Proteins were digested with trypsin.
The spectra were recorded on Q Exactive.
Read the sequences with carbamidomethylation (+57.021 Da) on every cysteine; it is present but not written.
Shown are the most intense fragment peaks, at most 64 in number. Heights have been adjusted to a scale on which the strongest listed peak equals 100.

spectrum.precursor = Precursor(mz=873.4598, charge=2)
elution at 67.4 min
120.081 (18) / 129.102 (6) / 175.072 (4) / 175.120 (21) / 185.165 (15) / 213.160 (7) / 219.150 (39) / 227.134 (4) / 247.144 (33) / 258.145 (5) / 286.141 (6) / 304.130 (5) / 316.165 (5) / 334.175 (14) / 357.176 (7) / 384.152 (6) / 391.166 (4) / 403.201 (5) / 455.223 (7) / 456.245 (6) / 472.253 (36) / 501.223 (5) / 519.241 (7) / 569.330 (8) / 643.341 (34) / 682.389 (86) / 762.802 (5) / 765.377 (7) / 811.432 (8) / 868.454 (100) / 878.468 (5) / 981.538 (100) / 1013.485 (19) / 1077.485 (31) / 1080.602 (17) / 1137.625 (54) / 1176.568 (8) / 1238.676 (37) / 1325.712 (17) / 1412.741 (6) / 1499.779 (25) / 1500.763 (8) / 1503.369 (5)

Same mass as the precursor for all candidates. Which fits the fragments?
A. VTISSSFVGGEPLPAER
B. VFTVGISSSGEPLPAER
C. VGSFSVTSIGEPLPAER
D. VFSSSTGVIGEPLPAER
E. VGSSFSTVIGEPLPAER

D, that is, VFSSSTGVIGEPLPAER. The number of matched b and y ions is 6 for A, 8 for B, 8 for C, 16 for D and 9 for E.

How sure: very strong
What each peak is: immonium F 120.08 | internal-SS 175.07 | y1 175.12 | internal-VI-28 185.17 | internal-VI 213.16 | a2 219.15 | b2 247.14 | internal-TGV 258.15 | b3-18 316.17 | b3 334.18 | b4-18 403.20 | y4-17 455.22 | y4 472.25 | y6 682.39 | b8 765.38 | y7 811.43 | y8 868.45 | b9 878.47 | y9 981.54 | y10 1080.60 | y11 1137.63 | y12 1238.68 | y13 1325.71 | y14 1412.74 | y15 1499.78